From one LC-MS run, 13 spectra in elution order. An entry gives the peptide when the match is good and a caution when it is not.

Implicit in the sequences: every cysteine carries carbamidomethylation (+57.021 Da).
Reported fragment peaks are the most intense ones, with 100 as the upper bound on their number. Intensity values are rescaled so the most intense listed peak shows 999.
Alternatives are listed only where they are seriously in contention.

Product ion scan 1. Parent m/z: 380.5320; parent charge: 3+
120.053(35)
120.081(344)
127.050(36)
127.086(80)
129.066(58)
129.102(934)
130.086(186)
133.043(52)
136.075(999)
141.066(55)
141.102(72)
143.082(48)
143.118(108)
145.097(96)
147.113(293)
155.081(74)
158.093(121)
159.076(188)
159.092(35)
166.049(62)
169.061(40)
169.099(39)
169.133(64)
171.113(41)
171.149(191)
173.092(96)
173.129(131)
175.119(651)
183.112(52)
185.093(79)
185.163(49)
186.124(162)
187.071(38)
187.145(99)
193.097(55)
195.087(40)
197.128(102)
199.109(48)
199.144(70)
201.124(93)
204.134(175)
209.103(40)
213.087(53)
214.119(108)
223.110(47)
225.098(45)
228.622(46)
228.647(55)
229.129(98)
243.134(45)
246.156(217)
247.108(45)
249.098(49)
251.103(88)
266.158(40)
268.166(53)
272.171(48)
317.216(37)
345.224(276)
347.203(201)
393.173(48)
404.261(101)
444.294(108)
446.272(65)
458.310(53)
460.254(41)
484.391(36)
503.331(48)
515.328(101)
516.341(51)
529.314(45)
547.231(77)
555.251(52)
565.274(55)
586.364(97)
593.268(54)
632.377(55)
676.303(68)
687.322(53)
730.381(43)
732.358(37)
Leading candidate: no confident match
Precursor neutral mass: 1138.574 Da

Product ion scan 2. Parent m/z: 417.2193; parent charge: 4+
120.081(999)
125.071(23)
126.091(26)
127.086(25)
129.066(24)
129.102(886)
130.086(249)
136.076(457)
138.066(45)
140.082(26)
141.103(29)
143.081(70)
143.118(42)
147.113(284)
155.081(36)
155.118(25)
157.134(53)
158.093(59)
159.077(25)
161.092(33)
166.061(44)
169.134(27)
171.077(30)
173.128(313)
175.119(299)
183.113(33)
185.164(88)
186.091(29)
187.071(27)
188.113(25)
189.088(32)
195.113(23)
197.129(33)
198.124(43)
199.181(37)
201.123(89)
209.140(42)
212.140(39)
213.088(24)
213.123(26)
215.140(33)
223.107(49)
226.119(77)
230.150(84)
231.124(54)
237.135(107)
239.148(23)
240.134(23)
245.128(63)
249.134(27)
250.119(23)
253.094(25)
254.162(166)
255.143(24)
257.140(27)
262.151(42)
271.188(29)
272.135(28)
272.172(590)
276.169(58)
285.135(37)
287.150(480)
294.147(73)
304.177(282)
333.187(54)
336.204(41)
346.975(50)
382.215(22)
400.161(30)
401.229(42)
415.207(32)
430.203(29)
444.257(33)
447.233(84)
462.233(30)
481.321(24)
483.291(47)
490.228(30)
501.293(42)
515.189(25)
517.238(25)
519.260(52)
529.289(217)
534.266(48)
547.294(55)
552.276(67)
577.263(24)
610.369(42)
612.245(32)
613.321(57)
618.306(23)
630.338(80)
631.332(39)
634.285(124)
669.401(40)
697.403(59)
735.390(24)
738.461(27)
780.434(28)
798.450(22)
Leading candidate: unassigned
Precursor neutral mass: 1664.848 Da

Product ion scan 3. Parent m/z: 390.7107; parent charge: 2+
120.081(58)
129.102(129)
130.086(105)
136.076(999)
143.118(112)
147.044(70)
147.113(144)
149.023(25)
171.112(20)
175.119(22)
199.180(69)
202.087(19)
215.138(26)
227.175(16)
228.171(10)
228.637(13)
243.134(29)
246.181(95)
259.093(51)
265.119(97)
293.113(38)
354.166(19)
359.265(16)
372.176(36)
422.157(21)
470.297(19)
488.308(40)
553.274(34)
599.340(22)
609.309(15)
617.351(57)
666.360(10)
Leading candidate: none found
Precursor neutral mass: 779.407 Da

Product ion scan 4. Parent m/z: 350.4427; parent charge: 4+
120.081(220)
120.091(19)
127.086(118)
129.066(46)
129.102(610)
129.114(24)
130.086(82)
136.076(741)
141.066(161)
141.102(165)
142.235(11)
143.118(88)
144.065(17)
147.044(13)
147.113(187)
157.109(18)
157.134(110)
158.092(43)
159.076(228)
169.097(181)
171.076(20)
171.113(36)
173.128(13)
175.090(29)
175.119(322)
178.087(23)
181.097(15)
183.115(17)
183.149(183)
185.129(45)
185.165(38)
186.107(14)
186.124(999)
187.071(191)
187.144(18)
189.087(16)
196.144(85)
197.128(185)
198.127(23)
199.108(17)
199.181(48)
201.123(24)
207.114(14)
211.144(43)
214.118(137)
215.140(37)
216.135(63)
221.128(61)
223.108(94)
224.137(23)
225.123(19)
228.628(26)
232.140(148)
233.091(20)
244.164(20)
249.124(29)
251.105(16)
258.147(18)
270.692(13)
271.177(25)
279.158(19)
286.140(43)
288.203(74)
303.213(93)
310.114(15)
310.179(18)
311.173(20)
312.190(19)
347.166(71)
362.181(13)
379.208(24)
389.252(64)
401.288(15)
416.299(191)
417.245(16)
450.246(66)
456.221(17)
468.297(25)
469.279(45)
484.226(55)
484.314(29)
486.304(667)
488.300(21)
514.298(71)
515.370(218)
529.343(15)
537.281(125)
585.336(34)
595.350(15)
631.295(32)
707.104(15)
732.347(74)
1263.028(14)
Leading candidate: unknown
Precursor neutral mass: 1397.742 Da

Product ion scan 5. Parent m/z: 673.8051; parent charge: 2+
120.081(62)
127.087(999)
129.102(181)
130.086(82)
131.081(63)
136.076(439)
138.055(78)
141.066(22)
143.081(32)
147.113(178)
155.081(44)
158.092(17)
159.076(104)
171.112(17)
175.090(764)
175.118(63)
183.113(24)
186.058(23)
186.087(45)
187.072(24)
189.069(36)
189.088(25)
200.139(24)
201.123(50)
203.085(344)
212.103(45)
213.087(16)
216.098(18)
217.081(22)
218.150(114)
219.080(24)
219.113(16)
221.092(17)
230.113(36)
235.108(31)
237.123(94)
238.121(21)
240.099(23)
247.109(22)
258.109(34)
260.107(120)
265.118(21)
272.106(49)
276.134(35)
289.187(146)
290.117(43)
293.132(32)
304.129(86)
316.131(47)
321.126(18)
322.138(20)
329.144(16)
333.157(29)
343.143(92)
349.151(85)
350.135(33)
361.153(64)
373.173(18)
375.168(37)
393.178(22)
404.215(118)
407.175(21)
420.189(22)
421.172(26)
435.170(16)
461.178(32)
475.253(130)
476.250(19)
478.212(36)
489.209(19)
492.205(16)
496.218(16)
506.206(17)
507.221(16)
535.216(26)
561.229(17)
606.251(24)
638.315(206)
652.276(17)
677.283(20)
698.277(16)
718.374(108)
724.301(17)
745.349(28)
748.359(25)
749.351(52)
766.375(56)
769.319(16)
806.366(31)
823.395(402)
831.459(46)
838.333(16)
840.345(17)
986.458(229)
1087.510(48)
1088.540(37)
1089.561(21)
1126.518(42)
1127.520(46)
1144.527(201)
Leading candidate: unknown
Precursor neutral mass: 1345.596 Da

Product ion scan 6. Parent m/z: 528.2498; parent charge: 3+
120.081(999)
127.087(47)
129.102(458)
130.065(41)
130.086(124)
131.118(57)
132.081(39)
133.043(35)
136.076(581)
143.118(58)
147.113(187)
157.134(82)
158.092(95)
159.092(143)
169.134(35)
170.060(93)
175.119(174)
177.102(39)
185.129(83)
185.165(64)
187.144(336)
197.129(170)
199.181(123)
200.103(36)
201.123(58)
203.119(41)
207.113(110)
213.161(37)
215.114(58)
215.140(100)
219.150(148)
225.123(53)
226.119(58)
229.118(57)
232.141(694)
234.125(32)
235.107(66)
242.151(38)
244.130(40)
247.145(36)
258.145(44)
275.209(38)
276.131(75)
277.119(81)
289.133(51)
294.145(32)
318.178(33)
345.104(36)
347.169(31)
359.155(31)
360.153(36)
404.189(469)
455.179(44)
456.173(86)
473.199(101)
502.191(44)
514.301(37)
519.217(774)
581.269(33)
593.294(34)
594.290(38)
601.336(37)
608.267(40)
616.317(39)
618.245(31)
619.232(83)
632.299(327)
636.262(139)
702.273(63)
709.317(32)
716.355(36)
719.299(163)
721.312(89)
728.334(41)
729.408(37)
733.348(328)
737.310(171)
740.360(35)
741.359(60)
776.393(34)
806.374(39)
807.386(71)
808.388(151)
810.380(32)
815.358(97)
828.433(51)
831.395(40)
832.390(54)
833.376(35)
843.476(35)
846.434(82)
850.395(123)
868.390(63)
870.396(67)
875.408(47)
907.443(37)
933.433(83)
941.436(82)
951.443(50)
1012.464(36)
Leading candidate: no reliable match
Precursor neutral mass: 1581.728 Da

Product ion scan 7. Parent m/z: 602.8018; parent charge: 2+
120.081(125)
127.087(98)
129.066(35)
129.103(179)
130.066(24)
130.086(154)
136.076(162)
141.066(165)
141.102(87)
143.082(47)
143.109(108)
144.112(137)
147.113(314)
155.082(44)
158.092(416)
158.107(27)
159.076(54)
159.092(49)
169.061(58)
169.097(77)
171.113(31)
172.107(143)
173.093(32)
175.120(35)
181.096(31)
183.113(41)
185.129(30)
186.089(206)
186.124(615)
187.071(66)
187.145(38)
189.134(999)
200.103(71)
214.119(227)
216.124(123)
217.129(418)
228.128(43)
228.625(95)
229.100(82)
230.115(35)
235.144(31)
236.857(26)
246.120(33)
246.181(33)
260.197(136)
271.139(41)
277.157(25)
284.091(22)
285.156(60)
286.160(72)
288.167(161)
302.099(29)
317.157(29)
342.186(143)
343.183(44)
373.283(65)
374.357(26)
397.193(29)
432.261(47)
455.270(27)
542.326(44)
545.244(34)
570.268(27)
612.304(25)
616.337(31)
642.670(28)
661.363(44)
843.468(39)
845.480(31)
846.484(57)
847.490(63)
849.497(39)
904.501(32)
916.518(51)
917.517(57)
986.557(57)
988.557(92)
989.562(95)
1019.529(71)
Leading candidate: no reliable match
Precursor neutral mass: 1203.589 Da

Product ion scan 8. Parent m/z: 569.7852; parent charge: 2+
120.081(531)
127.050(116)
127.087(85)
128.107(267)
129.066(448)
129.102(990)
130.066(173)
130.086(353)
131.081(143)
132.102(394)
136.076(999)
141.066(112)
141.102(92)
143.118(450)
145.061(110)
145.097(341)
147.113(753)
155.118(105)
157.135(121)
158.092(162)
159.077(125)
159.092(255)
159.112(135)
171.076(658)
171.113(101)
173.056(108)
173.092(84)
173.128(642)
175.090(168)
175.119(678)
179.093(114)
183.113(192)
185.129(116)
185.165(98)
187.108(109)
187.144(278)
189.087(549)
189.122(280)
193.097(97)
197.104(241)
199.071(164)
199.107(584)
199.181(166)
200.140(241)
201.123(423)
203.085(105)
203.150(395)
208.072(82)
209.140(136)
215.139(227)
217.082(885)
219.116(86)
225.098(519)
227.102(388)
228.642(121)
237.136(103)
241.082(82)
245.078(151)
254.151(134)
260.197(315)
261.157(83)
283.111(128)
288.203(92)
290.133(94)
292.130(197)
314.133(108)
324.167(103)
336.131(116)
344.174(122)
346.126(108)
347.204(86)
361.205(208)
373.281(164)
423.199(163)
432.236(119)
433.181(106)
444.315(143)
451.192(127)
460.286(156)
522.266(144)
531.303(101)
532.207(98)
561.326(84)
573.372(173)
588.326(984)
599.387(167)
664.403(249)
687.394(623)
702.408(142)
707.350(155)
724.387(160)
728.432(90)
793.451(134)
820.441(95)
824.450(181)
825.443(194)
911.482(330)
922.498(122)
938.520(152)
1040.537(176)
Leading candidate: no peptide assigned
Precursor neutral mass: 1137.556 Da

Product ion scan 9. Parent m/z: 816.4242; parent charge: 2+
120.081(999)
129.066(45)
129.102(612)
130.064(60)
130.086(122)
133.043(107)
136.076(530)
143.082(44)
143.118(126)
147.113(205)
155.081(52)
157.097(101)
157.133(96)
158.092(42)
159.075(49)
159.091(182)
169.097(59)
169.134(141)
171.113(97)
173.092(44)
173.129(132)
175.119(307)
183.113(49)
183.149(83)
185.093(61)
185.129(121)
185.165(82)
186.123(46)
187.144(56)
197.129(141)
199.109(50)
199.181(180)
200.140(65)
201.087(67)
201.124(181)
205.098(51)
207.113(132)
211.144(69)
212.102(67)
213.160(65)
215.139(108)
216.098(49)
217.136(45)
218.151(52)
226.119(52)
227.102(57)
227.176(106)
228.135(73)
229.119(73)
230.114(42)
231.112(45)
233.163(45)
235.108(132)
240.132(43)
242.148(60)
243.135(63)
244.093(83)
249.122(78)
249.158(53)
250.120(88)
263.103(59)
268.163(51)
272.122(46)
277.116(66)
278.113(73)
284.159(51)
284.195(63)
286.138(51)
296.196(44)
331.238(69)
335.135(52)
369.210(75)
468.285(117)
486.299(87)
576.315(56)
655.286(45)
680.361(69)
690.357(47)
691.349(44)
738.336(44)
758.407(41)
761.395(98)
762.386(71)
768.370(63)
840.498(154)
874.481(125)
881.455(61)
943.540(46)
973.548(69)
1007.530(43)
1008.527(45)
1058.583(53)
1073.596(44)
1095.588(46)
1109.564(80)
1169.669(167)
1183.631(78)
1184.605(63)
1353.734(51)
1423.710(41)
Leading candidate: not identified
Precursor neutral mass: 1630.834 Da

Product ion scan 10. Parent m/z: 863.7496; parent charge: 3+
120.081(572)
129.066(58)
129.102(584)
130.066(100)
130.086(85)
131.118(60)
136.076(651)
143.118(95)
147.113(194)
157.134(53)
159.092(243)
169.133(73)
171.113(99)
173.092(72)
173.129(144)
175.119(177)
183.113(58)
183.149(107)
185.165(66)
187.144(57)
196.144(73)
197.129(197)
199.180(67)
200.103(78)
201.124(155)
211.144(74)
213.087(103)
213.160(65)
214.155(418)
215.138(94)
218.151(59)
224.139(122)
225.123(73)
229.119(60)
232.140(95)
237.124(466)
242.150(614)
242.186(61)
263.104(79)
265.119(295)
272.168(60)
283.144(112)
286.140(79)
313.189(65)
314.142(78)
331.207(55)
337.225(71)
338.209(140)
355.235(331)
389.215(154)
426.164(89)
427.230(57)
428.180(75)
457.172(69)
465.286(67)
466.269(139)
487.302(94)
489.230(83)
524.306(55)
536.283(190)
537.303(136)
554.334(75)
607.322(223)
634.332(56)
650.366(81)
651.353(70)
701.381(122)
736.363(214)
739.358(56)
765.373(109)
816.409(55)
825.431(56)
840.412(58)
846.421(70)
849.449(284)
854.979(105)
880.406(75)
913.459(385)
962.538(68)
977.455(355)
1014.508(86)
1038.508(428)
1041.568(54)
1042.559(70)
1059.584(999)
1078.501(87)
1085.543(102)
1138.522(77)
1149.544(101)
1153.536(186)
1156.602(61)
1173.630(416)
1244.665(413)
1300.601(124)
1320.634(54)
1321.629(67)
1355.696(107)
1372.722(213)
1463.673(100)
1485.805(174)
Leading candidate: not identified
Precursor neutral mass: 2588.227 Da

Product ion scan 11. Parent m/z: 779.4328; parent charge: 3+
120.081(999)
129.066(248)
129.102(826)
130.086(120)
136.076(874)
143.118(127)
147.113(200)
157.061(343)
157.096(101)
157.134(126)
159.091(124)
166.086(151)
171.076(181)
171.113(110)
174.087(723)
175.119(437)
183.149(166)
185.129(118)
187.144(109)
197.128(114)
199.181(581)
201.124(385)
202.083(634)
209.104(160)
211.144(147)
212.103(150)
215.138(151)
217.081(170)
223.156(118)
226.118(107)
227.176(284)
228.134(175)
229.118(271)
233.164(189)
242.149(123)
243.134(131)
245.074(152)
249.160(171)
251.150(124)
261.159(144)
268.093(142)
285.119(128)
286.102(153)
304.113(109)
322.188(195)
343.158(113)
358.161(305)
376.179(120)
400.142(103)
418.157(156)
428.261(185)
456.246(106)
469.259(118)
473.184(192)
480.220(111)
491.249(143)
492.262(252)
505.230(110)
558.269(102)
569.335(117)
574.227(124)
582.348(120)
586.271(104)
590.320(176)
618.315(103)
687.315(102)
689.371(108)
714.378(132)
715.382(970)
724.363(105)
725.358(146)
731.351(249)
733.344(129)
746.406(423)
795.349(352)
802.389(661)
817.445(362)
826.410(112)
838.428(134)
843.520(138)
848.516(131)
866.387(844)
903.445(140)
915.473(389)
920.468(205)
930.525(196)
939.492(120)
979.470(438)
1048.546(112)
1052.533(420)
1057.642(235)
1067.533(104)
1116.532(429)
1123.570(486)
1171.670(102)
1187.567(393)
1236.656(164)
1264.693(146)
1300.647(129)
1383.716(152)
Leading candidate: IIGDGLPNANTVQLLAGVVDQTK - high
Matched intensity: 16%
Precursor neutral mass: 2335.277 Da
Residues whose order the peaks leave open: G3-G5, P7-V12, Q13-L14, G17-V18, D20-T22
Ions assigned:
147.113,y1
491.249,y4
590.320,y5
746.406,y7
817.445,y8
930.525,y9
1171.670,y11
227.176,b2
456.246,b5
569.335,b6
129.102,y1-H2O
130.086,y1-NH3
1048.546,b11-H2O
199.181,a2

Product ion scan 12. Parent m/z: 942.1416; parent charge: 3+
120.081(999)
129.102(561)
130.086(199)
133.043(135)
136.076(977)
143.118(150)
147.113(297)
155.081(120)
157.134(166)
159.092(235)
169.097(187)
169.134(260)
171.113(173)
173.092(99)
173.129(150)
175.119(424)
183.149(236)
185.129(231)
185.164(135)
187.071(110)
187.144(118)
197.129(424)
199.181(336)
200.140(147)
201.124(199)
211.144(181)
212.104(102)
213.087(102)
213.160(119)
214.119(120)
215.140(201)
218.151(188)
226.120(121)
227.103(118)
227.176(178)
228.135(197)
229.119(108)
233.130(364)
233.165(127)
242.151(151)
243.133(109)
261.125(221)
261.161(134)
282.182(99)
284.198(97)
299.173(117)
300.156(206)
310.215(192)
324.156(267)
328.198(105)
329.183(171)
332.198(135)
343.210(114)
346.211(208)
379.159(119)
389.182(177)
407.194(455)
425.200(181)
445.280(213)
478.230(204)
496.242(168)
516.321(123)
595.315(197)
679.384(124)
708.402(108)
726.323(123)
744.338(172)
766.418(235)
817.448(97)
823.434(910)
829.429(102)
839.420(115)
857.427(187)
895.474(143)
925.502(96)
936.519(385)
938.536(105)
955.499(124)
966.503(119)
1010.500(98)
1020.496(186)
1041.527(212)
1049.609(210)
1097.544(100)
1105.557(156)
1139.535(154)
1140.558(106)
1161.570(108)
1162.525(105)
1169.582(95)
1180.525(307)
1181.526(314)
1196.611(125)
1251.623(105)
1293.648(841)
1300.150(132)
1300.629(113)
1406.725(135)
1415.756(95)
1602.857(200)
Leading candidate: none found
Precursor neutral mass: 2823.403 Da

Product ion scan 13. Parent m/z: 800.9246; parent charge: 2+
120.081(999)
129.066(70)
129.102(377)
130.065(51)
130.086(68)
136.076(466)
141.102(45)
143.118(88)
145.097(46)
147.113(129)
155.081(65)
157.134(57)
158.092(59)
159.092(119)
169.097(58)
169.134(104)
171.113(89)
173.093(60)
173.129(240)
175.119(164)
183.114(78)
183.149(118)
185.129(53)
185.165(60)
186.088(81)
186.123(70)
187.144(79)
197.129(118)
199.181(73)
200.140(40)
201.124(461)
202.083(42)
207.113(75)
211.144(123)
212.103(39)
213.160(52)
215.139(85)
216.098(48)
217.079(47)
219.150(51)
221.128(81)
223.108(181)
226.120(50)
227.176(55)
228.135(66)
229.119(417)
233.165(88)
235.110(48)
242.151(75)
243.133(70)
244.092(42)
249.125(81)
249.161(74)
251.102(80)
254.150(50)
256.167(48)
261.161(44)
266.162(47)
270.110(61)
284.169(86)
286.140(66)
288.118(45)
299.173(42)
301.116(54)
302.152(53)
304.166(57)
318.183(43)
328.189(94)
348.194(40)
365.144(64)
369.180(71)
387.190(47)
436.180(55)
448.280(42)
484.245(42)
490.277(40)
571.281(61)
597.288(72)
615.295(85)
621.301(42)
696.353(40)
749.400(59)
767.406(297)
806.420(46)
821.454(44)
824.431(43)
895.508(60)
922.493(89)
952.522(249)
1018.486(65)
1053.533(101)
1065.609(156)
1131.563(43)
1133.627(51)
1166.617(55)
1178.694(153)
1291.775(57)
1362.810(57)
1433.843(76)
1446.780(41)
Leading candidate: unassigned
Precursor neutral mass: 1599.835 Da

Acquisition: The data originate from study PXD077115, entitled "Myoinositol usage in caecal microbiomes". Organism(s): Gallus gallus. Culture cell pellets washed in PBS, lysed in SDS buffer, SDS-PAGE with in-gel trypsin digestion, C18 stage-tip cleanup; label-free LC-MS/MS on Orbitrap; protein-SIP analysis with Sipros4. Experimental condition: material: enrichment culture cell pellet from caecal digesta; treatment: 13C-labelled myo-inositol, 1 mM; dose: 1 mM; time: 8 hour incubation; medium: anaerobic minimal medium, 39 °C. Proteins were proteolysed with trypsin. The spectra come from Q Exactive HF, and fragmentation was by HCD.